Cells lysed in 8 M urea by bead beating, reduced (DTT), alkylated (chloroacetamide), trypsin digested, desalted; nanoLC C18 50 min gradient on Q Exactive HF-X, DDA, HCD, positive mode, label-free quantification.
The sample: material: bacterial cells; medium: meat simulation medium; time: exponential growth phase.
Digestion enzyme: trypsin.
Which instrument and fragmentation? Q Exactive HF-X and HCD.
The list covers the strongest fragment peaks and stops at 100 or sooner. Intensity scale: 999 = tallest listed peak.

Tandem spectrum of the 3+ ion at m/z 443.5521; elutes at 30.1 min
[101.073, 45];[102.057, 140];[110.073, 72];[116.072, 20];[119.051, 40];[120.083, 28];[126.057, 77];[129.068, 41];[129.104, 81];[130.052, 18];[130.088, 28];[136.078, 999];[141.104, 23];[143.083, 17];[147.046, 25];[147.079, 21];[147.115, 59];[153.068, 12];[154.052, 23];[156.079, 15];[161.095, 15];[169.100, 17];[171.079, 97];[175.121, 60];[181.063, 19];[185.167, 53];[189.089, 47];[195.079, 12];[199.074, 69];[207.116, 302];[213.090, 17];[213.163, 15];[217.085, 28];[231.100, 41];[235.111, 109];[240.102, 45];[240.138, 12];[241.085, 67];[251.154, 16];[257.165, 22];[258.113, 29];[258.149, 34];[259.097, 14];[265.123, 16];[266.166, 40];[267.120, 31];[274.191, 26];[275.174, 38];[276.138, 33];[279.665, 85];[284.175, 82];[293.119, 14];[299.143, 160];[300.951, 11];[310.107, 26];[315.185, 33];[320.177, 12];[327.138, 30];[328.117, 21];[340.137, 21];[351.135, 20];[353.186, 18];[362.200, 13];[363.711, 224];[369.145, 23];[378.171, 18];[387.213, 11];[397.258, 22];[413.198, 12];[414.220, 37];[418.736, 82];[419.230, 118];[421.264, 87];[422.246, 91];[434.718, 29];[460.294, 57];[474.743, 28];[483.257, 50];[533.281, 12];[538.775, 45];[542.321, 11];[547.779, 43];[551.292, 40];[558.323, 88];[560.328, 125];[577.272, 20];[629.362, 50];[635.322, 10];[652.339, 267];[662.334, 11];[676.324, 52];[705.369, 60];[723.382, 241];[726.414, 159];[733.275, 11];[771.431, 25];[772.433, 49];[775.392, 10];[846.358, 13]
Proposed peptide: ESEEQPAHFVR
Probability correct: 0.99
Modifications: none; Molecular formula: C57H85N17O20; Bonds covered: 7 of 10; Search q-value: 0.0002; Source protein: Cd(2+)-exporting ATPase (RAK27_01895, A0AAW9K528); Order not shown by the fragments: E1-S2, E3-Q5
Matched peaks:
101.073	immonium Q
102.057	a1
110.073	immonium H
120.083	immonium F
175.121	y1
189.089	a2
199.074	b2-H2O
217.085	b2
257.165	y2-NH3
274.191	y2
279.665	y4++
315.185	y5++
328.117	b3-H2O
363.711	y6++
419.230	y7-NH3++
421.264	y3
483.257	y8-H2O++
547.779	y9-H2O++
558.323	y4
629.362	y5
726.414	y6